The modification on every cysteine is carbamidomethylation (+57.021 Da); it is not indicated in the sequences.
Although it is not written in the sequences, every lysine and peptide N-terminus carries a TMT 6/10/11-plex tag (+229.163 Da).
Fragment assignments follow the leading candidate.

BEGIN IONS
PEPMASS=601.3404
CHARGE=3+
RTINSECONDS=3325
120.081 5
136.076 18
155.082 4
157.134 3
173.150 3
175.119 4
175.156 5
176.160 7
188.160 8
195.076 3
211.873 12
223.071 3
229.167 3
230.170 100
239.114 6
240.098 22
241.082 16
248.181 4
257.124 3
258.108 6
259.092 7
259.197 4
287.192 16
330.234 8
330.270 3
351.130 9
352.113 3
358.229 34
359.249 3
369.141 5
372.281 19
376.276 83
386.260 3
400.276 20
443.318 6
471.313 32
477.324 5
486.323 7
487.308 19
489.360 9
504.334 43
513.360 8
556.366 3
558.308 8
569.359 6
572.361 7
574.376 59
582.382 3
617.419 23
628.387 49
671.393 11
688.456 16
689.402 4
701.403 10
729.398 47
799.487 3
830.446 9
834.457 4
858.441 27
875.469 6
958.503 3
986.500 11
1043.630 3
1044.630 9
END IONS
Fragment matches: 376.276 y1, 504.334 y2, 617.419 y3, 688.456 y4, 358.229 b1, 471.313 b2, 729.398 b4, 858.441 b5, 986.500 b6, 359.249 y1-NH3, 486.323 y2-H2O, 487.308 y2-NH3, 799.487 y5-NH3, 330.234 a1, 443.318 a2, 572.361 a3, 701.403 a4, 830.446 a5, 958.503 a6, 240.098 internal EQ-H2O, 241.082 internal EE-H2O, 257.124 internal QQ, 258.108 internal EQ, 259.092 internal EE, 230.170 tag ion
Suggested sequence: QLEEEQQALQK - 0.99
Calculated mass: 1800.9987 Da; Precursor error: +0.4 ppm; Share of listed intensity explained: 61%; Backbone bonds with an ion: 9 of 10; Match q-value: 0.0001; Protein's organism: Mus musculus; Observed mass: 1800.999 Da

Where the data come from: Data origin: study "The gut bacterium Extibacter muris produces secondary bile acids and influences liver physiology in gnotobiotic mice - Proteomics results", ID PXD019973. Organism of origin: Mus musculus. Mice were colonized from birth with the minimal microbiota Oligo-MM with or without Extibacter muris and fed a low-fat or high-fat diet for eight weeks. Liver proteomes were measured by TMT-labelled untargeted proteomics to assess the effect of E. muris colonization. Conditions of this sample: material: liver. Proteins were digested with trypsin. Measured on Q Exactive HF.